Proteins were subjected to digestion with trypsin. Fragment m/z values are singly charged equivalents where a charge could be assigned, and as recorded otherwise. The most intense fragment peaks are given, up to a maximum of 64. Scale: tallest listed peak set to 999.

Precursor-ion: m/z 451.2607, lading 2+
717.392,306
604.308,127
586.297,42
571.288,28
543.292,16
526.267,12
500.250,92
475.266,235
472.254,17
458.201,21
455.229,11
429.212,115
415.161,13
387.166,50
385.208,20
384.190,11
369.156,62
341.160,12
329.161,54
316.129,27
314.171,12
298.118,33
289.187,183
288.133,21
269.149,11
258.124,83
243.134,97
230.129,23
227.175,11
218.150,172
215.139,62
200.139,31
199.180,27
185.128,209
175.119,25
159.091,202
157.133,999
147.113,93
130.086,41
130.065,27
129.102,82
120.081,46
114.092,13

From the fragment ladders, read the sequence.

In neutral form, the 2+ precursor at m/z 451.2607 has a mass of 900.507 Da.

In the y series, reading runs from the C-terminus and begins at water plus a proton (19.018):
y1 147.113: +128.095 = K
y2 218.150: +71.037 = A
y3 289.187: +71.037 = A
y4 475.266: +186.079 = W
y5 604.308: +129.042 = E
y6 717.392: +113.084 = L/I
The whole peptide (MH+) lies 184.12 above the last y ion, matching perhaps A + L/I (order unknown)

What the steps support is (184.12 Da)LEWAAK; they leave the rest open. L = Leu or Ile.

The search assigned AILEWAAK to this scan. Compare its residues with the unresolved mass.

- AI: calculated 184.121, observed 184.12
The peptide's calculated mass is 900.507 Da.

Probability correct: 99%
Fragment ions: y1 (147.11), y2 (218.15), y3 (289.19), y4 (475.27), y5 (604.31), y6 (717.39), b2 (185.13), y1-18 (129.10), y1-17 (130.09), y2-18 (200.14), y5-18 (586.30), a2 (157.13), int(IL-28) (199.18), int(LE-28) (215.14), int(IL) (227.18), int(WA-28) (230.13), int(LE) (243.13), int(WA) (258.12), int(EW-28) (288.13), int(EW-18) (298.12), int(EW) (316.13), int(WAA) (329.16), int(EWA-18) (369.16), int(EWA) (387.17), int(LEW) (429.21), int(EWAA) (458.20), int(LEWA) (500.25), imm(W) (159.09)